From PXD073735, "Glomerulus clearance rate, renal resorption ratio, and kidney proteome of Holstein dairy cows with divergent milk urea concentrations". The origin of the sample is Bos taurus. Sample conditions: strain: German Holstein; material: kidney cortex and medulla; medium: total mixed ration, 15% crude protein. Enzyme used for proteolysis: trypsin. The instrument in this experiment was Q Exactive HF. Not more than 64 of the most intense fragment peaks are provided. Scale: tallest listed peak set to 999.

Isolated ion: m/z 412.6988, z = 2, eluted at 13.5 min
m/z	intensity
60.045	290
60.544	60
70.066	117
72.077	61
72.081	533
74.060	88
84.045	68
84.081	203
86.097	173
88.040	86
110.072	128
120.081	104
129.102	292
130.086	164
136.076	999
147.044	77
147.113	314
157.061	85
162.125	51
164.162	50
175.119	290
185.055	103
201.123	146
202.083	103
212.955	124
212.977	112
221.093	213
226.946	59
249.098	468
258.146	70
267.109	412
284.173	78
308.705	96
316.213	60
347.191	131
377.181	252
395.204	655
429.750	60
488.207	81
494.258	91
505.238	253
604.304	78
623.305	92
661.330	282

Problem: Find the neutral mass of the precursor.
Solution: Taking the proton mass 1.00728 off the m/z and then multiplying by 2 gives 823.383 Da.

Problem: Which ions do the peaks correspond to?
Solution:
| m/z | ion |
|---|---|
| 60.045 | Imm-S |
| 72.081 | Imm-V |
| 84.045 | Imm-Q-NH3 |
| 88.040 | Imm-D |
| 136.076 | Imm-Y |
| 175.119 | y1 |
| 221.093 | b2 |
| 377.181 | y3 |
| 488.207 | y4-NH3 |
| 505.238 | y4 |
| 604.304 | y5 |
| 661.330 | y6 |

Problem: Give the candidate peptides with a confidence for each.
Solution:
#1 YGVQSDR | 98%

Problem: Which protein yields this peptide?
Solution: Src substrate cortactin (CTTN, Q1RMR3), residues 162 to 168.